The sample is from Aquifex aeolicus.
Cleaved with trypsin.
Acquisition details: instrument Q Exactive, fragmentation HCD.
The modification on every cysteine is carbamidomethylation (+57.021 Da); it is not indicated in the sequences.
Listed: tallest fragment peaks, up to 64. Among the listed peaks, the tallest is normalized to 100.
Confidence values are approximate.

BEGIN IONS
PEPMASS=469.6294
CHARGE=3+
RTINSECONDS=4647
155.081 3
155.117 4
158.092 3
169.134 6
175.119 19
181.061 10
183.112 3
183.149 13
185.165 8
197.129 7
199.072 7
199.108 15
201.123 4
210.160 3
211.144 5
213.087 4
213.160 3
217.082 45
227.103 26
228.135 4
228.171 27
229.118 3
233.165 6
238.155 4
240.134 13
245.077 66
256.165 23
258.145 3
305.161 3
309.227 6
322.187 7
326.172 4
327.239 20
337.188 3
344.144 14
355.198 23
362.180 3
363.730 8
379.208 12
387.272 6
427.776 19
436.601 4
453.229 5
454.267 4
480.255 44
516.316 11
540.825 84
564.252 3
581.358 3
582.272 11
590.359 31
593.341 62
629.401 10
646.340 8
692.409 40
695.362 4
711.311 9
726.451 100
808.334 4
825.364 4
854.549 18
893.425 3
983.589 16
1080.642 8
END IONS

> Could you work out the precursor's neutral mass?
With 1.00728 as the proton mass, (m/z − 1.00728) × 3 = 1405.866 Da.

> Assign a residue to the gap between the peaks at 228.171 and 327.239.
With a residue mass of 99.068, valine (V) matches the gap of 99.068.

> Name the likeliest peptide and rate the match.
- VKVPEKPLEVLR | 99%

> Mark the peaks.
- b3-H2O^2, 155.117
- y1-NH3, 158.092
- internal-VP-CO, 169.134
- y1, 175.119
- internal-VL-CO, 185.165
- internal-VP, 197.129
- internal-PE-CO, 199.108
- internal-EV-CO, 201.123
- b2-H2O, 210.160
- b2-NH3, 211.144
- internal-VL, 213.160
- internal-PE, 227.103
- b2, 228.171
- internal-EV, 229.118
- internal-EK-H2O, 240.134
- internal-EK, 258.145
- b3-H2O, 309.227
- internal-VPE, 326.172
- b3, 327.239
- internal-PEK-H2O, 337.188
- internal-PEK, 355.198
- y6^2, 363.730
- y3, 387.272
- y7^2, 427.776
- internal-KVPE, 454.267
- y4, 516.316
- y9^2, 540.825
- y10-H2O^2, 581.358
- y10^2, 590.359
- y5, 629.401
- y6, 726.451
- y7, 854.549
- y8, 983.589
- y9, 1080.642

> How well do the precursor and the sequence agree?
Theoretical m/z = 469.6292, thus error = +0.5 ppm.

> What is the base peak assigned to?
The ion y6 gives the peak at m/z 726.451; it corresponds to the last 6 residues (PLEVLR), charge 1+.